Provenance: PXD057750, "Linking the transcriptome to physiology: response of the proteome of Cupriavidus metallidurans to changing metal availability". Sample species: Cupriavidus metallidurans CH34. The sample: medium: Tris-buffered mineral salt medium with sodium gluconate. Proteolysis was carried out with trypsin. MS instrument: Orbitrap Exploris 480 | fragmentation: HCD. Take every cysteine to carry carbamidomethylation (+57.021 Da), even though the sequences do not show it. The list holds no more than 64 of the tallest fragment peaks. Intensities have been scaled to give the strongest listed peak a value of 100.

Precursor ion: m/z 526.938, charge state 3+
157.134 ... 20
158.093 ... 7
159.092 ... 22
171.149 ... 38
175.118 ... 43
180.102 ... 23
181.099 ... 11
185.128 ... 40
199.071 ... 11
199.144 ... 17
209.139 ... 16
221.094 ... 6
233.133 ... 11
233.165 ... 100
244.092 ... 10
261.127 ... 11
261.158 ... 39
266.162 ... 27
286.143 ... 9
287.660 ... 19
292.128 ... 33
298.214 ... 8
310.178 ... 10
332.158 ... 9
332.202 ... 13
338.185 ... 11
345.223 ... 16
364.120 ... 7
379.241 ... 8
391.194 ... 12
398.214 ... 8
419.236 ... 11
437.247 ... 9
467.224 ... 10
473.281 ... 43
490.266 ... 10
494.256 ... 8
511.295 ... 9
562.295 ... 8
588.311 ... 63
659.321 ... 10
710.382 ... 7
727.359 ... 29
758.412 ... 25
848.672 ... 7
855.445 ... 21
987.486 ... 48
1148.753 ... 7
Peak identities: 233.17 a2 | 261.16 b2 | 298.21 int(LAL) | 332.20 b3 | 379.24 int(LHK) | 398.21 y3 | 467.22 int(TDLH) | 494.26 y8^2 | 511.30 y4 | 987.49 y8
Peptide call: FLALM[Oxidation]PYTDLHKN (confidence 90%)
PTMs: oxidation on M5; Elemental formula: C73H111N17O20S; Theoretical neutral mass: 1577.7912 Da; Explained intensity: 27%; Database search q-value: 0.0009; Protein match: Small ribosomal subunit protein bS18 (rpsR, Q1LLX0); Location: 80-92; Taxon: Cupriavidus metallidurans; Neutral mass: 1577.792 Da